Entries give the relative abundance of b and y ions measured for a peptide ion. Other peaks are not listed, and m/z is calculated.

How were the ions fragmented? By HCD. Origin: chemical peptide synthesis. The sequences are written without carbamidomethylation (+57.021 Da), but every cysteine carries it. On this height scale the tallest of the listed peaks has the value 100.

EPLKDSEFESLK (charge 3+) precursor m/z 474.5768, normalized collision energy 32
147.11 57 y1
227.10 4 b2
260.20 28 y2
312.17 17 y5²⁺
335.67 1 b6²⁺
347.23 78 y3
476.27 78 y4
538.25 1 b9²⁺
541.77 16 y9²⁺
583.31 1 b5
598.31 5 y10²⁺
623.34 100 y5
646.84 2 y11²⁺
670.34 2 b6
752.38 12 y6
839.41 6 y7
954.44 12 y8
1082.54 1 y9

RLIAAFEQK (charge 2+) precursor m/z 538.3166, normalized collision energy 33
147.11 31 y1
263.18 2 b5²⁺
270.19 2 b2
275.17 20 y2
336.71 2 b6²⁺
383.28 6 b3
401.23 2 b7²⁺
404.21 4 y3
454.31 12 b4
525.35 59 b5
551.28 4 y4
622.32 2 y5
672.42 63 b6
693.36 3 y6
801.46 100 b7
806.44 2 y7
919.52 2 y8
929.52 27 b8

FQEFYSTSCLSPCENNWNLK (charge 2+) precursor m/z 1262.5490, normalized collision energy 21
147.11 5 y1
260.20 8 y2
374.24 18 y3
405.18 9 b3
552.25 7 b4
560.32 7 y4
674.36 7 y5
715.31 21 b5
788.40 10 y6
802.34 7 b6
903.39 6 b7
1124.99 11 y18²⁺
1150.45 6 b9
1174.53 100 y9
1350.57 33 b11
1374.65 13 y11
1534.68 18 y12
1621.71 14 y13
1722.76 11 y14
1809.79 14 y15

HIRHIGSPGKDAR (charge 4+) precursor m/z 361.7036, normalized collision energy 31
175.12 22 y1
181.10 1 y3²⁺
204.13 3 b3²⁺
238.81 1 b6³⁺
244.13 1 y7³⁺
245.14 4 y4²⁺
246.16 96 y2
251.15 10 b2
267.82 2 b7³⁺
272.66 11 b4²⁺
273.65 1 y5²⁺
300.17 1 b8³⁺
322.18 20 y6²⁺
329.20 6 b5²⁺
346.52 3 y10³⁺
357.71 33 b6²⁺
361.18 100 y3
365.70 3 y7²⁺
394.21 5 y8²⁺
398.55 4 y11³⁺
400.22 5 b11³⁺
401.23 73 b7²⁺
407.25 11 b3
436.25 11 y12³⁺
449.75 4 b8²⁺
450.75 1 y9²⁺
478.26 24 b9²⁺
489.28 12 y4
544.31 17 b4
546.30 27 y5
643.35 9 y6
657.39 3 b5
714.42 4 b6
730.38 1 y7
787.41 3 y8
801.45 6 b7

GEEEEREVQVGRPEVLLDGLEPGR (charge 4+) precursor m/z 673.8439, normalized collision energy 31
165.10 6 y3²⁺
175.12 10 y1
187.07 11 b2
232.14 5 y2
316.11 2 b3
329.19 91 y3
372.19 2 y7²⁺
428.73 1 y8²⁺
445.16 1 b4
458.24 45 y4
479.71 2 b8²⁺
542.26 1 b14³⁺
543.74 1 b9²⁺
571.32 12 y5
593.27 1 b10²⁺
628.34 51 y6
699.83 4 b12²⁺
707.06 1 y19³⁺
730.30 2 b6
743.37 64 y7
748.36 1 b13²⁺
750.07 5 y20³⁺
754.41 7 y14²⁺
793.09 10 y21³⁺
803.95 7 y15²⁺
812.88 34 b14²⁺
836.10 24 y22³⁺
856.45 14 y8
862.42 64 b15²⁺
867.98 9 y16²⁺
918.96 100 b16²⁺
958.41 5 b8
969.54 1 y9
975.50 20 b17²⁺
1033.01 23 b18²⁺
1061.52 45 b19²⁺
1086.47 3 b9
1118.07 4 b20²⁺
1182.59 2 b21²⁺
1185.54 1 b10
1294.70 1 y12

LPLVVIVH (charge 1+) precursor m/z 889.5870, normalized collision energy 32
156.08 50 y1
211.14 30 b2
255.15 21 y2
324.23 26 b3
368.23 18 y3
423.30 52 b4
467.30 11 y4
522.36 100 b5
566.37 5 y5
635.45 34 b6
734.52 7 b7

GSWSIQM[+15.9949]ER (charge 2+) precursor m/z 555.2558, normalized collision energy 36
145.06 12 b2
175.12 30 y1
290.13 3 y4²⁺
304.16 15 y2
331.14 6 b3
346.67 2 y5²⁺
418.17 7 b4
451.20 26 y3
483.23 1 y7²⁺
531.26 1 b5
579.26 77 y4
692.34 47 y5
779.37 100 y6
965.45 6 y7

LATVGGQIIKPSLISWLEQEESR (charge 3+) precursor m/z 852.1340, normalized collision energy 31
175.12 15 y1
185.13 51 b2
262.15 23 y2
286.18 52 b3
385.24 8 b4
391.19 14 y3
442.27 7 b5
520.24 20 y4
538.75 6 y8²⁺
583.35 4 b12²⁺
627.35 13 b7
648.29 41 y5
696.43 3 b14²⁺
740.43 12 b8
777.34 100 y6
787.40 15 y13²⁺
851.44 36 y14²⁺
890.42 81 y7
907.99 5 y15²⁺
964.53 10 y16²⁺
981.61 5 b10
1057.07 11 y18²⁺
1076.50 39 y8
1085.58 76 y19²⁺
1135.11 18 y20²⁺
1163.53 74 y9
1185.64 25 y21²⁺
1221.16 5 y22²⁺
1276.62 16 y10
1278.78 9 b13
1476.73 4 y12
1478.89 5 b15
1573.79 54 y13
1701.88 5 y14

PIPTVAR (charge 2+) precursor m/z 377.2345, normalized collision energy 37
175.12 39 y1
211.14 8 b2
246.16 7 y2
272.17 8 y5²⁺
345.22 15 y3
446.27 38 y4
543.32 100 y5
656.41 3 y6

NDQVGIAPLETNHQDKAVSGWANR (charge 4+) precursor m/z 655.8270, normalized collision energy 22
175.12 1 y1
230.08 9 b2
358.14 31 b3
360.20 1 y3
430.72 1 y8²⁺
457.20 22 b4
494.77 1 y9²⁺
514.23 2 b5
528.59 1 y14³⁺
546.28 1 y4
552.28 1 y10²⁺
571.61 1 y15³⁺
603.30 2 y5
609.30 1 y16³⁺
611.30 1 b17³⁺
616.31 1 y11²⁺
627.31 5 b6
641.65 40 y17³⁺
644.33 1 b18³⁺
665.33 45 y18³⁺
673.34 1 b19³⁺
684.84 1 y12²⁺
690.33 4 y6
692.34 1 b20³⁺
698.35 1 b7
703.03 10 y19³⁺
722.03 100 y20³⁺
741.86 1 y13²⁺
754.37 1 b21³⁺
755.06 34 y21³⁺
778.05 1 b22³⁺
789.40 1 y7
792.39 9 y14²⁺
797.74 6 y22³⁺
836.09 1 y23³⁺
856.91 2 y15²⁺
860.44 1 y8
913.45 1 y16²⁺
961.98 12 y17²⁺
997.50 4 y18²⁺
1082.55 1 y20²⁺

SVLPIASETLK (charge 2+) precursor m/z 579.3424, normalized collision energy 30
147.11 3 y1
187.11 49 b2
260.20 1 y2
300.19 8 b3
361.24 4 y3
429.75 77 y8²⁺
486.29 17 y9²⁺
490.29 1 y4
577.32 9 y5
648.36 32 y6
761.44 17 y7
858.49 100 y8
971.58 14 y9